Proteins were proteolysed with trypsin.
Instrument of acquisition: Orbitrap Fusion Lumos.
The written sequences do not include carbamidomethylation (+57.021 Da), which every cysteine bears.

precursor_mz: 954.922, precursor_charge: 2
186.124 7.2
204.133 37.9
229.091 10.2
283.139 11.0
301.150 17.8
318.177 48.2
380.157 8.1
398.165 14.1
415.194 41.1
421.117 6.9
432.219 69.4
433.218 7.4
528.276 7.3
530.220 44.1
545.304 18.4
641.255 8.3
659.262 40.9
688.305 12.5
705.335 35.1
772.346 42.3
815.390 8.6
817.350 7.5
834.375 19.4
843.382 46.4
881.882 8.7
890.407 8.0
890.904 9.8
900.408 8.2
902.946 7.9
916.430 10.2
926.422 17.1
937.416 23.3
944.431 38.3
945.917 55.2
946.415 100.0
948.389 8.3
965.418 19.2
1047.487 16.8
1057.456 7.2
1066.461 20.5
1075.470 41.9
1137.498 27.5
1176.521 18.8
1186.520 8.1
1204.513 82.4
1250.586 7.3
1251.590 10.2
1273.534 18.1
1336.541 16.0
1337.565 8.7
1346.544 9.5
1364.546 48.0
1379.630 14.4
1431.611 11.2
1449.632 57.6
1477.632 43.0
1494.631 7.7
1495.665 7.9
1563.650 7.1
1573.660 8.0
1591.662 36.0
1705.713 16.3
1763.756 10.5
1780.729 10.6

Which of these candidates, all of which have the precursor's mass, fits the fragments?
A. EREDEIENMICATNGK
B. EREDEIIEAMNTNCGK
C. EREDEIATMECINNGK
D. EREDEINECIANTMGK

C, which is EREDEIATMECINNGK. How many b and y ions does each candidate match? 14 for A, 12 for B, 24 for C and 12 for D.

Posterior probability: 99%
Annotated peaks:
186.124 → y2-H2O
204.133 → y2
229.091 → internal NN
301.150 → y3-NH3
318.177 → y3
398.165 → b3-NH3
415.194 → b3
432.219 → y4
528.276 → y5-NH3
530.220 → b4
545.304 → y5
641.255 → b5-H2O
659.262 → b5
688.305 → y6-NH3
705.335 → y6
772.346 → b6
815.390 → a7
817.350 → y7-NH3
834.375 → y7
843.382 → b7
890.407 → y15++
890.904 → y15++ isotope
916.430 → a8
926.422 → b8-H2O
944.431 → b8
945.917 → parent-H2O++
946.415 → parent-NH3++
948.389 → y8-NH3
965.418 → y8
1057.456 → b9-H2O
1066.461 → y9
1075.470 → b9
1137.498 → y10
1176.521 → a10
1204.513 → b10
1250.586 → y11
1251.590 → y11 isotope
1336.541 → a11
1346.544 → b11-H2O
1364.546 → b11
1379.630 → y12
1449.632 → a12
1477.632 → b12
1573.660 → b13-H2O
1591.662 → b13
1705.713 → b14